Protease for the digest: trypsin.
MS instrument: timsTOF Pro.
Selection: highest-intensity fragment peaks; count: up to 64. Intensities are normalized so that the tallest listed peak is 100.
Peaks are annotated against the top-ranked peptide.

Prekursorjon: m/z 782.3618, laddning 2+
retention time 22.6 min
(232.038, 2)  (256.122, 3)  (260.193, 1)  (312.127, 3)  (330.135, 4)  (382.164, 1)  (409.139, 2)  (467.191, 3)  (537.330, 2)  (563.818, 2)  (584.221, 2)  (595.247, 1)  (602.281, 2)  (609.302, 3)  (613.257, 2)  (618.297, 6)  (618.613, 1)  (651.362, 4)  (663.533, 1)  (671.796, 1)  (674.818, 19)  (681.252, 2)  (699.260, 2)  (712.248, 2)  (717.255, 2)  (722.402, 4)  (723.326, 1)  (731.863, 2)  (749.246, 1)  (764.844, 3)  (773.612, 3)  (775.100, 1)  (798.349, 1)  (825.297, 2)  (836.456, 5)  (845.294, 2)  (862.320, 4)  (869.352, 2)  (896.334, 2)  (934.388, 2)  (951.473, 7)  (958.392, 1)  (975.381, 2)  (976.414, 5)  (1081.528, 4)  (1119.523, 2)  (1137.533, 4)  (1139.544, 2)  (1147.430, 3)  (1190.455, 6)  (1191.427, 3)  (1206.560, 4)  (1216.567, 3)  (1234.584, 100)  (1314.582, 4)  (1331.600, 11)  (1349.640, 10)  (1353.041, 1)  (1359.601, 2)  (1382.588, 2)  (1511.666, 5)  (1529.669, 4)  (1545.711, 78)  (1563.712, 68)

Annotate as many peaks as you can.
260.19: y2
312.13: b3-H2O
330.14: b3
467.19: b5-NH3
595.25: b6-H2O
613.26: b6
651.36: y5
674.82: y12++
722.40: y6
825.30: b8-NH3
836.46: y7
896.33: b9-NH3
951.47: y8
1119.52: y10-H2O
1137.53: y10
1191.43: b11
1216.57: y11-H2O
1234.58: y11
1331.60: y12-NH3
1563.71: precursor

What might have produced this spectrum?
QSNPGEDNADYLLK
How sure: high

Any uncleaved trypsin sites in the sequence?
None present.

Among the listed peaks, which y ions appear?
y2, y5, y6, y7, y8, y10, y11 and y12.